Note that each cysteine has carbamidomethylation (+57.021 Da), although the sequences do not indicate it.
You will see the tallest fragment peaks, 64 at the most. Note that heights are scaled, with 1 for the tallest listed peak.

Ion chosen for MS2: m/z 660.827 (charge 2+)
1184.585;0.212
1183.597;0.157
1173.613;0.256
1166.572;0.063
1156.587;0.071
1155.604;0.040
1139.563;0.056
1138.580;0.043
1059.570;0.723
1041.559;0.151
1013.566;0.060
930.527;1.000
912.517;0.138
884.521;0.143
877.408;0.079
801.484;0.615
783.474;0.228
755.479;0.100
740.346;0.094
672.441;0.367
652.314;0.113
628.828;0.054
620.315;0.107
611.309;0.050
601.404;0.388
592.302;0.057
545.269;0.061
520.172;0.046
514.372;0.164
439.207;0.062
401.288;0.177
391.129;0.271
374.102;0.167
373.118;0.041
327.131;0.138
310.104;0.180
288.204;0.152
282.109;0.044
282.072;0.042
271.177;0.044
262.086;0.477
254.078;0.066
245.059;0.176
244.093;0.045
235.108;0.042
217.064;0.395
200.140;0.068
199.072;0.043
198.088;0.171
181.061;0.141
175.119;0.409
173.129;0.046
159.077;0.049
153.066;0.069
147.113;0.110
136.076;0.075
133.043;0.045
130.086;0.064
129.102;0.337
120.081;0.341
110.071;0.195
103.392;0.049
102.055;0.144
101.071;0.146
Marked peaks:
  930.527 y8
  1059.570 y9
  801.484 y7
  262.086 b2
  175.119 y1
  601.404 y5
  672.441 y6
  391.129 b3
  1173.613 y10
  783.474 y7-H2O
  401.288 y3
  245.059 b2-NH3
  198.088 b2-CH4SO
  374.102 b3-NH3
  514.372 y4
  288.204 y2
  1041.559 y9-H2O
  102.055 immonium E
  327.131 b3-CH4SO
  912.517 y8-H2O
  652.314 parent-NH3²⁺
  1156.587 y10-NH3
  628.828 parent-CH4SO²⁺
  159.077 internal AS
  520.172 b4
  244.093 internal NE
  271.177 y2-NH3
  373.118 b3-H2O
  1155.604 y10-H2O
Likeliest peptide: M(+15.99)NEET(+27.99)ASLLLR
Assignment confidence: 0.90
Close rivals: nothing close
PTMs: oxidation on M1 and formylation on T5
Formula: C54H93N15O21S
Monoisotopic mass: 1319.6391 Da
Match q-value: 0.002

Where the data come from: Source species: Mus musculus. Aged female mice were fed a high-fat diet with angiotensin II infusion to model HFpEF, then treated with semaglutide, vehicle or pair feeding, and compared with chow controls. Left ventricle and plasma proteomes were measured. Proteins from plasma digested with trypsin, peptides fractionated offline (Dionex Ultimate 3000), separated by Easy-nLC 1200 and measured on Orbitrap Exploris 480 or Q Exactive HF; DDA library runs, DIA for samples. Protease for the digest: trypsin. The data were collected using HCD fragmentation.